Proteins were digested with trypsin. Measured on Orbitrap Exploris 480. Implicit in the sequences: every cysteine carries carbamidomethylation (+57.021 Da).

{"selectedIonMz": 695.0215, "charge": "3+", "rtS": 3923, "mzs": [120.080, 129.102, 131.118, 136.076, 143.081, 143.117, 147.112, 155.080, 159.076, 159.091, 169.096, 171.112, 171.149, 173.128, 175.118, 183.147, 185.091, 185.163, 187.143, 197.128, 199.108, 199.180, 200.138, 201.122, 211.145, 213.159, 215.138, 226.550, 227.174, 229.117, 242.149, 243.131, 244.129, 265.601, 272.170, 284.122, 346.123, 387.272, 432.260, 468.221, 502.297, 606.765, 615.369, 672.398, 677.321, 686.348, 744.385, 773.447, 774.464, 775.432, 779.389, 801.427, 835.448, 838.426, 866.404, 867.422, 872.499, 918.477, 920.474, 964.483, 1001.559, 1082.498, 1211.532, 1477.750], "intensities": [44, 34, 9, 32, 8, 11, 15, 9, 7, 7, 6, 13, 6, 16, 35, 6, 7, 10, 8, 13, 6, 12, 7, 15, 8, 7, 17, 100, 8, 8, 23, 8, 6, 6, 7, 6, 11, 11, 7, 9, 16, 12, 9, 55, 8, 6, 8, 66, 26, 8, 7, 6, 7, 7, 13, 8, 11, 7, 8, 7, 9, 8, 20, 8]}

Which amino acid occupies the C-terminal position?
Arginine, R.

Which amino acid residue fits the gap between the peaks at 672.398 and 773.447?
gap=101.049; residue=threonine (T); residue mass=101.048

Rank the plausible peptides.
LQVEHCVSEEVTGIDLVR
How sure: confident, 99%
Lower-ranked matches: none in contention

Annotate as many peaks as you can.
175.12  y1
242.15  b2
346.12  int(SEE)
387.27  y3
468.22  b8-H2O(2+)
502.30  y4
672.40  y6
773.45  y7
838.43  a7
866.40  b7
1001.56  y9
1082.50  b9
1211.53  b10

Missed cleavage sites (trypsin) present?
None were missed.

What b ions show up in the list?
b2, b7, b9 and b10.

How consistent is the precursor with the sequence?
The computed m/z is 695.0211; the error is therefore +0.5 ppm.